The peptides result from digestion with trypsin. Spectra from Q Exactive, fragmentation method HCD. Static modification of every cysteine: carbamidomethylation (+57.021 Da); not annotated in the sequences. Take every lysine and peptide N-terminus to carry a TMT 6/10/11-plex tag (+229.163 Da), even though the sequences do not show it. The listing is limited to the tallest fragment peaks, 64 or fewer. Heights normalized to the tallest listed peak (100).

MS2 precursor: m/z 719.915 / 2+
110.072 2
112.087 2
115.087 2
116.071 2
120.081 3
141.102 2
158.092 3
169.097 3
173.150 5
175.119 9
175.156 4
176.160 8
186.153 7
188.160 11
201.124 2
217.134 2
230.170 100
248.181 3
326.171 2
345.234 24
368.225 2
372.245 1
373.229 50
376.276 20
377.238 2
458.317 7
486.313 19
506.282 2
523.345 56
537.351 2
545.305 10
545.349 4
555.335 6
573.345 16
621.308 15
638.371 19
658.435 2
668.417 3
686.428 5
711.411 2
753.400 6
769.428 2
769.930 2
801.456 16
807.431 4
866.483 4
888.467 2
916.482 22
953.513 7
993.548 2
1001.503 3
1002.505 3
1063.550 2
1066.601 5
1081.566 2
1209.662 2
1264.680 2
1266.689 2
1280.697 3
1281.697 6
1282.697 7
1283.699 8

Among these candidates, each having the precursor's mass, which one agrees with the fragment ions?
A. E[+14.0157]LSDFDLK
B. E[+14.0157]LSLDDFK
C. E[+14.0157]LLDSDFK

It's B: E[+14.0157]LSLDDFK. For the b and y ions, the match counts are 8 for A, 14 for B and 10 for C.

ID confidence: 0.90
Matched peaks: y1 = 376.276, y2 = 523.345, y3 = 638.371, y4 = 753.400, y5 = 866.483, y6 = 953.513, y7 = 1066.601, b1 = 373.229, b2 = 486.313, b3 = 573.345, b4 = 686.428, b5 = 801.456, b6 = 916.482, b7 = 1063.550, b3-H2O = 555.335, b4-H2O = 668.417, a1 = 345.234, a2 = 458.317, a3 = 545.349, a4 = 658.435, LS internal = 201.124, immonium F = 120.081, tag ion = 230.170